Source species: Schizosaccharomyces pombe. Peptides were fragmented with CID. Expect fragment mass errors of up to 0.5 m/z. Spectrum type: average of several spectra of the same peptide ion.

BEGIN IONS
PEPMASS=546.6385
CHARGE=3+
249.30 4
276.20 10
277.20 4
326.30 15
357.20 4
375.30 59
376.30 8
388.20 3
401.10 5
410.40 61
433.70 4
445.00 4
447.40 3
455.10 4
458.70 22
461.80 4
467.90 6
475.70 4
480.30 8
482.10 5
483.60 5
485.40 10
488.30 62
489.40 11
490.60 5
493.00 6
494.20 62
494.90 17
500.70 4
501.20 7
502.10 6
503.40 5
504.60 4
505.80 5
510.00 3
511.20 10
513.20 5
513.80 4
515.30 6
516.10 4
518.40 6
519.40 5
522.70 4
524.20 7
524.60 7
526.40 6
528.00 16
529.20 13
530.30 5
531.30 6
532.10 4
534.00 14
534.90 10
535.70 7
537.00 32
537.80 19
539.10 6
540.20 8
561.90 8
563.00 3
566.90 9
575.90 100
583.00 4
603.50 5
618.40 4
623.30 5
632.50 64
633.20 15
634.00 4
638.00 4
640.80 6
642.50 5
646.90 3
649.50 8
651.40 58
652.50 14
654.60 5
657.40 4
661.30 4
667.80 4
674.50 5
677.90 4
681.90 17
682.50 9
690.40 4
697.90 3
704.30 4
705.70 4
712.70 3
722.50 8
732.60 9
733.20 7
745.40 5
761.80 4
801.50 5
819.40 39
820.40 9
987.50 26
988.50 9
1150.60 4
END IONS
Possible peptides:
1. VGPHVITDPAYLVTR, confident, 99%
Formula: C75H120N20O21; Explained intensity: 59%; Protein: U3 small nucleolar ribonucleoprotein protein imp3 (imp3, O13835); Position in protein: 138-152; Species: Schizosaccharomyces pombe; Order not fixed by the main ion series: V1-I6, T7-P9, T14-R15
Matched peaks:
m/z 276.20: y2 +TR
m/z 375.30: y3 +V
m/z 488.30: y4 +L
m/z 651.40: y5 +Y
m/z 326.30: y5(2+)
m/z 722.50: y6 +A
m/z 518.40: y9(2+) +TDP
m/z 987.50: b10
m/z 494.20: b10(2+)
m/z 1150.60: b11 +Y
m/z 575.90: b11(2+)
m/z 632.50: b12(2+) +L
m/z 681.90: b13(2+) +V
m/z 357.20: y3-H2O
m/z 485.40: b10-H2O(2+)
m/z 566.90: b11-H2O(2+)
m/z 410.40: y7(2+) or b8(2+)
m/z 458.70: b9(2+) or y8-H2O(2+)
m/z 732.60: b14(2+) or y13-H2O(2+)
m/z 819.40: b8 or y7
m/z 376.30: y3 isotope
m/z 489.40: y4 isotope
m/z 652.50: y5 isotope
m/z 988.50: b10 isotope